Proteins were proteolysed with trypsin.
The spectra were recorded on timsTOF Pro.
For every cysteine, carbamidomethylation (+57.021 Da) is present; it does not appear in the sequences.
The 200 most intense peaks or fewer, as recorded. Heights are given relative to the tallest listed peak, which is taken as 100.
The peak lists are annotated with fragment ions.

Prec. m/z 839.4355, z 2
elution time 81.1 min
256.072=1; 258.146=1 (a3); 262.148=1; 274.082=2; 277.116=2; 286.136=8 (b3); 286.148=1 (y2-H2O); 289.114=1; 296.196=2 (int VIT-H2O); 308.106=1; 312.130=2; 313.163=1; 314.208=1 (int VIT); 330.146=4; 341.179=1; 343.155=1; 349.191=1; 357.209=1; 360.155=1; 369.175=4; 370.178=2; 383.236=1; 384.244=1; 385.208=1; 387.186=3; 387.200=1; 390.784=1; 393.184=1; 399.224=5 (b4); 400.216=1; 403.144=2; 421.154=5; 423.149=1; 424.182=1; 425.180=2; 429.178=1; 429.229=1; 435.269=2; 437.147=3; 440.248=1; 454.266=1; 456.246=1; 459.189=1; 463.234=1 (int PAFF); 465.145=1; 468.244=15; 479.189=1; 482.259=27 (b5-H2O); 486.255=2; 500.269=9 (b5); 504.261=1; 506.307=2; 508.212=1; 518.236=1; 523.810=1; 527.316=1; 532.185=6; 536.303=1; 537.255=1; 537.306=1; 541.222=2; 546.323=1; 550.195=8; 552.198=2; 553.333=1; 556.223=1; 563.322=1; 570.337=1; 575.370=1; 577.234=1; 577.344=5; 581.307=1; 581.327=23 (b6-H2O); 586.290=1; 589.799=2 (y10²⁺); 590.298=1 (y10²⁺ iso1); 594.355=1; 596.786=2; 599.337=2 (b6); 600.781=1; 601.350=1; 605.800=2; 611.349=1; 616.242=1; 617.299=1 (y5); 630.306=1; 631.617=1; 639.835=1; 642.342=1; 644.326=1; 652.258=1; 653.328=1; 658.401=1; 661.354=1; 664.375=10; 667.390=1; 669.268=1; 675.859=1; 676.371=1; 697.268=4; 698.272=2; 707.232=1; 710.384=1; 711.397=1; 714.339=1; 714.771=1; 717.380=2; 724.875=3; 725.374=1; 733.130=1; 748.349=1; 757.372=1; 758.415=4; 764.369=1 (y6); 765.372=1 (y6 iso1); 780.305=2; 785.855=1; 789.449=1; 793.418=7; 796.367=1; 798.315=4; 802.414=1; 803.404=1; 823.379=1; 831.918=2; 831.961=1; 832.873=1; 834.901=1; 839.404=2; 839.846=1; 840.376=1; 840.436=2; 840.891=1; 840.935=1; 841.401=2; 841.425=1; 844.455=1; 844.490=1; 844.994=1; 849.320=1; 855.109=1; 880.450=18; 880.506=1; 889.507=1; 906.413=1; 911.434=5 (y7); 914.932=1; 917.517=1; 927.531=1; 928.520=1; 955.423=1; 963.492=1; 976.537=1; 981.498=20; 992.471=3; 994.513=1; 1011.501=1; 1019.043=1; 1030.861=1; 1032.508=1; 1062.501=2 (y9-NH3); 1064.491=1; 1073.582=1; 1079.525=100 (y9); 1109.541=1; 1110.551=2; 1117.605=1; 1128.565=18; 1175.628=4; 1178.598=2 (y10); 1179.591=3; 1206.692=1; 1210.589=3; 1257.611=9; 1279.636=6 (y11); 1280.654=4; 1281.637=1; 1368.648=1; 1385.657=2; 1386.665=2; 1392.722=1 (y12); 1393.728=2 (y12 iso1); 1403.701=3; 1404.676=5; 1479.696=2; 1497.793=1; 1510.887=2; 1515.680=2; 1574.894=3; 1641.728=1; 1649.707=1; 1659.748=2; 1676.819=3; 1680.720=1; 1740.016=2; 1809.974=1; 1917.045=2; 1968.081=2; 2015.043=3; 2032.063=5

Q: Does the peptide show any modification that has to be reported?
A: Modifications to report: none.

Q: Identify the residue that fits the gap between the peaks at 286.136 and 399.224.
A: The peaks are 113.088 apart, matching leucine or isoleucine (L/I) with residue mass 113.084.

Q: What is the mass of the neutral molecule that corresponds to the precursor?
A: 1676.856 Da [(m/z − 1.00728) × 2].

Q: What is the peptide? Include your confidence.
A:
- DAVITVPAFFNQAER, very high

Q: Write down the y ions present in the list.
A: y5, y6, y7, y9, y10, y11 and y12.

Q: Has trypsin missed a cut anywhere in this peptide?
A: Zero missed sites.